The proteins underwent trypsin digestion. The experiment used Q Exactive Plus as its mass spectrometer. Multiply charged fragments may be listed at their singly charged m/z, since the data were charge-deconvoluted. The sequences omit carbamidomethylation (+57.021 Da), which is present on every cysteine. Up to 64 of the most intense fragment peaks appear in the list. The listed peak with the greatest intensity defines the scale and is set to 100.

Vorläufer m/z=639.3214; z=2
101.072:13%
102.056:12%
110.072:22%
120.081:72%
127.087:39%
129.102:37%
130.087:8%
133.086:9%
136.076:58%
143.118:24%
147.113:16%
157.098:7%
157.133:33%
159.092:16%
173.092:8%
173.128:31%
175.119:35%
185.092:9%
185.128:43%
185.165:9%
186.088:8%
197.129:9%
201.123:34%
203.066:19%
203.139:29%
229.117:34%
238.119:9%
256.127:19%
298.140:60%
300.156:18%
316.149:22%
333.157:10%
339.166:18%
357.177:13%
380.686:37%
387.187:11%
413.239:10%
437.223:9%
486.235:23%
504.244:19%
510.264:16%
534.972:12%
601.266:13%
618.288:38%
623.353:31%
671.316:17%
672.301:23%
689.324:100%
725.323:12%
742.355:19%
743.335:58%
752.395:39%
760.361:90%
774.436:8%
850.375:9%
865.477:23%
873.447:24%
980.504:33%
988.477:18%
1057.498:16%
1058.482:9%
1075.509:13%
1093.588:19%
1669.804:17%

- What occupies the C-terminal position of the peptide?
  Alanine, symbol A.

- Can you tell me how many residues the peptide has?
  Residues: 13.

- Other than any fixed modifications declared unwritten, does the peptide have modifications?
  None.

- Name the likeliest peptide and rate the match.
  PSATFNAAIDSLA (near certain)

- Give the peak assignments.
  b7 at 689.324, b8 at 760.361, F immonium at 120.081, int. IDS-H2O at 298.140, b8-NH3 at 743.335, y2-H2O at 185.128, b6 at 618.288, int. SL at 201.123, int. ID at 229.117, int. SL-CO at 173.128, y2 at 203.139, b9 at 873.447, b5-H2O at 486.235, b7-NH3 at 672.301, int. IDS at 316.149, b5 at 504.244, int. DS at 203.066, b3 at 256.127, b8-H2O at 742.355, b10 at 988.477, int. AID at 300.156, b4-H2O at 339.166, b7-H2O at 671.316, b11-H2O at 1057.498, b11 at 1075.509, b6-NH3 at 601.266, b4 at 357.177, y4-H2O at 387.187, int. FNA at 333.157, b3-H2O at 238.119, b11-NH3 at 1058.482, b2 at 185.092, int. AT at 173.092, int. NA at 186.088, a2 at 157.098

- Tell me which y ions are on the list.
  y2.

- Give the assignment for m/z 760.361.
  At m/z 760.361 the ion is b8, which denotes the first 8 residues (PSATFNAA), charge 1+.

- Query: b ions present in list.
  b2, b3, b4, b5, b6, b7, b8, b9, b10 and b11.